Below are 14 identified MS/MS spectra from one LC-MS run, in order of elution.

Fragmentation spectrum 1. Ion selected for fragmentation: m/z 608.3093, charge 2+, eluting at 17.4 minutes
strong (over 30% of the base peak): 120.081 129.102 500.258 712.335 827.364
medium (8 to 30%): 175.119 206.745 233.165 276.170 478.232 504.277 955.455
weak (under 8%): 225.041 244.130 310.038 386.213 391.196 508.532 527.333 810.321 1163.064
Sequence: LFKDPDNPNR [very strong]
Precursor neutral mass: 1214.604 Da
Assignments: 120.08 imm. F, 175.12 y1, 233.17 a2, 244.13 internal-KD, 276.17 internal-FK, 386.21 y3, 391.20 internal-FKD, 478.23 y8²⁺, 500.26 y4, 504.28 b4, 712.34 y6, 827.36 y7, 955.46 y8

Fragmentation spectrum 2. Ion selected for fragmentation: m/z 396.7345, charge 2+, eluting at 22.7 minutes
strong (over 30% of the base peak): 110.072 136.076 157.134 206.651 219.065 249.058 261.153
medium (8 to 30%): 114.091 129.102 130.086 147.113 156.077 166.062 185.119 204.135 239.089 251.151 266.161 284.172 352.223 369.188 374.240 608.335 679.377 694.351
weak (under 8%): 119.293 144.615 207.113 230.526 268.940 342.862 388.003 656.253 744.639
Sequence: LAAYLGGK [very strong]
Precursor neutral mass: 791.454 Da
Assignments: 129.10 y1-H2O, 130.09 y1-NH3, 136.08 imm. Y, 147.11 y1, 157.13 a2, 204.14 y2, 261.15 y3, 374.24 y4, 608.34 y6, 679.38 y7

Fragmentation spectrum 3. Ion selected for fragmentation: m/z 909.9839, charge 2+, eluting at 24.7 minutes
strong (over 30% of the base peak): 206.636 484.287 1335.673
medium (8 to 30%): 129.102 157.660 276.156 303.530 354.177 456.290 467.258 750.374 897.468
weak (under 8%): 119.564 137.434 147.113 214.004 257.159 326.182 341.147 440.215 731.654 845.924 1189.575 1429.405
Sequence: KGANLPENVKSELYEK [strong]
Precursor neutral mass: 1817.953 Da
Assignments: 129.10 y1-H2O, 147.11 y1, 257.16 b3, 276.16 y2, 341.15 internal-PEN, 354.18 b4-NH3, 440.22 internal-PENV, 456.29 a5, 467.26 b5-NH3, 484.29 b5, 750.37 y6-H2O, 845.92 y15²⁺, 1335.67 y11

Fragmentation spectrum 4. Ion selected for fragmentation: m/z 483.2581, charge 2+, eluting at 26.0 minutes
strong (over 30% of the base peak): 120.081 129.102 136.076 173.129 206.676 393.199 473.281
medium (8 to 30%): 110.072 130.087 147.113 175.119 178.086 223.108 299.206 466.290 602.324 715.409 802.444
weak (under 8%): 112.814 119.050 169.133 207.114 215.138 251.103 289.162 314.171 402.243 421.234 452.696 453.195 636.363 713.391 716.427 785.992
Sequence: YSLEAINR [very strong]
Precursor neutral mass: 964.502 Da
Assignments: 136.08 imm. Y, 175.12 y1, 223.11 a2, 251.10 b2, 289.16 y2, 314.17 internal-LEA, 402.24 y3, 473.28 y4, 602.32 y5, 715.41 y6, 802.44 y7

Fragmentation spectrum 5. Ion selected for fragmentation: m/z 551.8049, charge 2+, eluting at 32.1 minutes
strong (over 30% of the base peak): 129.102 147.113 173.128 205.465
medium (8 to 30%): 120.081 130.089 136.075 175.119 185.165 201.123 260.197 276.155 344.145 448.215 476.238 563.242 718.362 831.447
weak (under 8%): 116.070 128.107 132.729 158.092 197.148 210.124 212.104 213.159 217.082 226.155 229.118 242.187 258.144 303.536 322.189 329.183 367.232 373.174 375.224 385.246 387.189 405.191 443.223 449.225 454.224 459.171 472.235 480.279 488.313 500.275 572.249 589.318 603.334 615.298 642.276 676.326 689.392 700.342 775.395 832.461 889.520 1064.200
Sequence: (+42.01)-TKLDDLDLK [very strong]
Precursor neutral mass: 1101.595 Da
Assignments: 116.07 a1, 129.10 y1-H2O, 130.09 y1-NH3, 147.11 y1, 242.19 y2-H2O, 260.20 y2, 344.15 internal-LDD, 367.23 b3-H2O, 375.22 y3, 385.25 b3, 459.17 internal-DDLD, 480.28 y8²⁺, 488.31 y4, 500.28 b4, 603.33 y5, 615.30 b5, 718.36 y6, 831.45 y7

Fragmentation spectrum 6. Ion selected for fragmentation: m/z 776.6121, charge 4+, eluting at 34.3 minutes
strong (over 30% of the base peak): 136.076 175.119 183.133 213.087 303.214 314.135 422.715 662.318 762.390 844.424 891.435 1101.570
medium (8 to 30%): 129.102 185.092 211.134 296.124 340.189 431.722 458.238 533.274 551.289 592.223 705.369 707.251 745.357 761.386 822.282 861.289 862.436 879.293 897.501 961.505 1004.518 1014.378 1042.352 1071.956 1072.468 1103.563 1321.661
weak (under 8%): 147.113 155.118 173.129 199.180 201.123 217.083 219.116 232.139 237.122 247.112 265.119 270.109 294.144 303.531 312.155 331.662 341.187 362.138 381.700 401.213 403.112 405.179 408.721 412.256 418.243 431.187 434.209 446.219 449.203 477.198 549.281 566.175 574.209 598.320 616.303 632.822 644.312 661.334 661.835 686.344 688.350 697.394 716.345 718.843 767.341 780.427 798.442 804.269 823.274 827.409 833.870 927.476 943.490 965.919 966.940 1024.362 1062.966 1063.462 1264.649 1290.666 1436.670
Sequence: KM(+15.99)SAVEVTVPDTYDDDGYPIEGGVMDKR [very strong]
Precursor neutral mass: 3102.419 Da
Assignments: 136.08 imm. Y, 173.13 internal-VT-CO, 175.12 y1, 185.09 internal-PD-CO, 201.12 internal-VT, 213.09 internal-PD, 217.08 internal-DT, 237.12 internal-TY-CO, 265.12 internal-TY, 296.12 internal-PDT-H2O, 303.21 y2, 312.16 internal-VPD, 314.14 internal-PDT, 331.66 b6²⁺, 340.19 internal-PIE, 381.70 y7²⁺, 401.21 y3-NH3, 403.11 internal-DDDG, 405.18 internal-M(+15.99)SAV, 418.24 y3, 422.72 b8-H2O²⁺, 431.72 b8²⁺, 434.21 b4, 446.22 y8²⁺, 477.20 internal-PDTY, 533.27 b5, 549.28 y4, 551.29 y10²⁺, 592.22 internal-PDTYD, 598.32 b6-CH4SO, 632.82 y11²⁺, 644.31 b6-H2O, 661.33 y12²⁺, 661.84 y12²⁺ 13C, 662.32 b6, 688.35 y6-NH3, 705.37 y6, 707.25 internal-PDTYDD, 718.84 y13²⁺, 745.36 y7-NH3, 761.39 b7, 762.39 y7, 767.34 y14-H2O²⁺, 833.87 y15²⁺, 844.42 b8-H2O, 862.44 b8, 891.44 y8, 897.50 b9-CH4SO, 943.49 b9-H2O, 961.51 b9, 965.92 y17²⁺, 1004.52 y9, 1062.97 y19-H2O²⁺, 1063.46 y19-NH3²⁺, 1071.96 y19²⁺, 1101.57 y10, 1264.65 y11, 1321.66 y12, 1436.67 y13

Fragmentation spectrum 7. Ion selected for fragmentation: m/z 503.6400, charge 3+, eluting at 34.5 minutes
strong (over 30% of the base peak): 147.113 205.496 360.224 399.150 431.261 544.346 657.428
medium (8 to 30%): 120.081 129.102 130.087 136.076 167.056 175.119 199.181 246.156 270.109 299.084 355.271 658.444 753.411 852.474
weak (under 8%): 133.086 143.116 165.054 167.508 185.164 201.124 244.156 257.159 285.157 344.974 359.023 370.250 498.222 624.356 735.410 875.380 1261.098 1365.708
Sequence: KLLPGDEVIIAGGVK [very strong]
Precursor neutral mass: 1507.898 Da
Assignments: 129.10 y1-H2O, 130.09 y1-NH3, 147.11 y1, 270.11 internal-PGD, 285.16 internal-AGGV, 355.27 b3, 360.22 y4, 399.15 internal-PGDE, 431.26 y5, 498.22 internal-PGDEV, 544.35 y6, 657.43 y7, 735.41 b7-H2O, 753.41 b7, 852.47 b8

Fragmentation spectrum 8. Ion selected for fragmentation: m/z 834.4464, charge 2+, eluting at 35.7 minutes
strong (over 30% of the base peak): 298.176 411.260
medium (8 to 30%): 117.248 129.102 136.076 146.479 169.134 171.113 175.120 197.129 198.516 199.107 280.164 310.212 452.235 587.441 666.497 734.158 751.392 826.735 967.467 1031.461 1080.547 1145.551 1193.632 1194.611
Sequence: TPVILLTDAEVGHM(+15.99)R [strong]
Precursor neutral mass: 1666.878 Da
Assignments: 169.13 internal-PV-CO, 171.11 a2, 175.12 y1, 197.13 internal-PV, 199.11 b2, 280.16 b3-H2O, 298.18 b3, 310.21 internal-PVI, 411.26 b4, 452.24 y4-CH4SO, 1031.46 y9, 1080.55 y10-CH4SO, 1193.63 y11-CH4SO

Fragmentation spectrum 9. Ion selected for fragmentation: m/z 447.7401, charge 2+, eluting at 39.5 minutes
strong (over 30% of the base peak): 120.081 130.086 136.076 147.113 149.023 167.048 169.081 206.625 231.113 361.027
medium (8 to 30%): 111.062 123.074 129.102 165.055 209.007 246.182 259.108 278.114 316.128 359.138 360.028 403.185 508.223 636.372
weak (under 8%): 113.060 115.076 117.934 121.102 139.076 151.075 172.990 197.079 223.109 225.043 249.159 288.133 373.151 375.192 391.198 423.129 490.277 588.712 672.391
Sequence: (-17.03)-QFGGYLVK [very strong]
Precursor neutral mass: 893.466 Da
Assignments: 120.08 imm. F, 129.10 y1-H2O, 130.09 y1-NH3, 136.08 imm. Y, 147.11 y1, 231.11 a2, 246.18 y2, 259.11 b2, 278.11 internal-GGY, 288.13 a3, 316.13 b3, 373.15 b4, 391.20 internal-GGYL, 636.37 y6

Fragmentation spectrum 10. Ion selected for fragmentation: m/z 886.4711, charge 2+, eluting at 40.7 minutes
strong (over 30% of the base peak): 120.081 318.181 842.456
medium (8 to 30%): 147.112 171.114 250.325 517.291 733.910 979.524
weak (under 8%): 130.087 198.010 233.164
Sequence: GIFLSFQHPVEVDGVK [strong]
Precursor neutral mass: 1770.928 Da
Assignments: 120.08 imm. F, 130.09 y1-NH3, 147.11 y1, 171.11 b2, 318.18 b3, 517.29 y5, 842.46 y8, 979.52 y9

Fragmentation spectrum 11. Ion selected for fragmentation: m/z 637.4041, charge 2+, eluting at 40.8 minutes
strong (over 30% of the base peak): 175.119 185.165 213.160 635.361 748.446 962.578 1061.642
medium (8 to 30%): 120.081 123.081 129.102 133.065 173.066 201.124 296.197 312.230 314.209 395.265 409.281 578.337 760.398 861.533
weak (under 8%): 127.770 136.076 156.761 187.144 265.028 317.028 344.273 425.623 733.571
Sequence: VLVTIIGAFGKR [very strong]
Precursor neutral mass: 1272.794 Da
Assignments: 120.08 imm. F, 175.12 y1, 185.17 a2, 201.12 internal-VT, 213.16 b2, 296.20 internal-LVT-H2O, 312.23 b3, 314.21 internal-LVT, 395.27 b4-H2O, 578.34 y5, 635.36 y6, 748.45 y7, 861.53 y8, 962.58 y9, 1061.64 y10

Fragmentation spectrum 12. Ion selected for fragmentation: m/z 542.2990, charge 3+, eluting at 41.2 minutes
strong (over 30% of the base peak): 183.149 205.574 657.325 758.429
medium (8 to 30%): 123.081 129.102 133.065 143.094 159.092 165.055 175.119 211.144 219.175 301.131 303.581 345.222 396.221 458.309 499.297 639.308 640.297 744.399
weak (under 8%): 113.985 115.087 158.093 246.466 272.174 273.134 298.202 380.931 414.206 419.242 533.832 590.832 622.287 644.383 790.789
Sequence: EGKVENPINWIGLR [strong]
Precursor neutral mass: 1623.875 Da
Assignments: 158.09 y1-NH3, 159.09 imm. W, 175.12 y1, 183.15 internal-PI-CO, 211.14 internal-PI, 273.13 internal-NW-CO, 301.13 internal-NW, 345.22 y3, 396.22 b4-H2O, 458.31 y4, 639.31 b6-H2O, 640.30 b6-NH3, 644.38 y5, 657.33 b6, 758.43 y6

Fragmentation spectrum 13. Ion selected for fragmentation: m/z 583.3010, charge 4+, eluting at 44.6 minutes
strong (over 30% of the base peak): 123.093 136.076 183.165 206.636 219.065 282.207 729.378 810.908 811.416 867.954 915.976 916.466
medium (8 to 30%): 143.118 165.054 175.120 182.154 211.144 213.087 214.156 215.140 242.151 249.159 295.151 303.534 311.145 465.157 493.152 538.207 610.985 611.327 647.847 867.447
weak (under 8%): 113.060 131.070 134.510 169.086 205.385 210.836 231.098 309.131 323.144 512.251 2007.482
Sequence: AGIEEPLYYEARLALEHAER [strong]
Precursor neutral mass: 2329.175 Da
Assignments: 136.08 imm. Y, 175.12 y1, 214.16 a3, 242.15 b3, 512.25 y4, 610.99 y15³⁺, 647.85 y11²⁺, 729.38 y12²⁺, 810.91 y13²⁺, 811.42 y13²⁺ 13C, 867.45 y14²⁺, 915.98 y15²⁺

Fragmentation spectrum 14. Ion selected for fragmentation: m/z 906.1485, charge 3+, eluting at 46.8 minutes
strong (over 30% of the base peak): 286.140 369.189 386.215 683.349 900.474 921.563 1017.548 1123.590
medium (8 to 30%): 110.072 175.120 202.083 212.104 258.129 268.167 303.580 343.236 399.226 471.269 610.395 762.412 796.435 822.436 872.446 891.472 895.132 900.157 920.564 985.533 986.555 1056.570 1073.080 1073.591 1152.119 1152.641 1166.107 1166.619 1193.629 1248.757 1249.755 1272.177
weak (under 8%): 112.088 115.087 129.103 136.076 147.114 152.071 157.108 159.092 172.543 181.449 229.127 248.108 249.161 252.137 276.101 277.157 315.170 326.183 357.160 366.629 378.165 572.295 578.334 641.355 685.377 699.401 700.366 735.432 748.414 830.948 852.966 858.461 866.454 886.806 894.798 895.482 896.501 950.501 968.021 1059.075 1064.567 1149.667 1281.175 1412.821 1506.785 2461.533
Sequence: NSIRPDVLTERIEHALATGAWPGGR [very strong]
Precursor neutral mass: 2715.424 Da
Assignments: 110.07 imm. H, 112.09 imm. R-NH3, 157.11 y1-H2O, 159.09 imm. W, 175.12 y1, 202.08 b2, 212.10 internal-PGG, 315.17 b3, 369.19 y4-NH3, 386.22 y4, 471.27 b4, 572.30 y5, 641.36 b11²⁺, 683.35 b6, 700.37 y7, 762.41 b13²⁺, 796.44 y15²⁺, 822.44 b14-NH3²⁺, 830.95 b14²⁺, 866.45 b15²⁺, 872.45 y9, 895.48 b8, 900.16 precursor-H2O³⁺, 900.47 precursor-NH3³⁺, 968.02 y18²⁺, 985.53 y10, 1017.55 y19²⁺, 1056.57 y11, 1064.57 b20-NH3²⁺, 1073.08 b20²⁺, 1073.59 b20²⁺ 13C, 1123.59 y21²⁺, 1166.11 b21²⁺, 1193.63 y12, 1506.79 b13-NH3

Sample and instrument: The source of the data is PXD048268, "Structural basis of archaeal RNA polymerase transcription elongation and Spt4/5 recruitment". Derived from Pyrococcus furiosus. Experimental condition: material: His-tag affinity eluate from cell lysate; genotype: His-tagged rpoD (RNA polymerase subunit D); treatment: pulldown bait: His-tagged RNA polymerase; time: 12 hours growth; medium: half-strength SME with yeast extract, peptone, pyruvate; setting: 95 °C, anaerobic. Enzyme used for proteolysis: trypsin. Instrument: Q Exactive HF.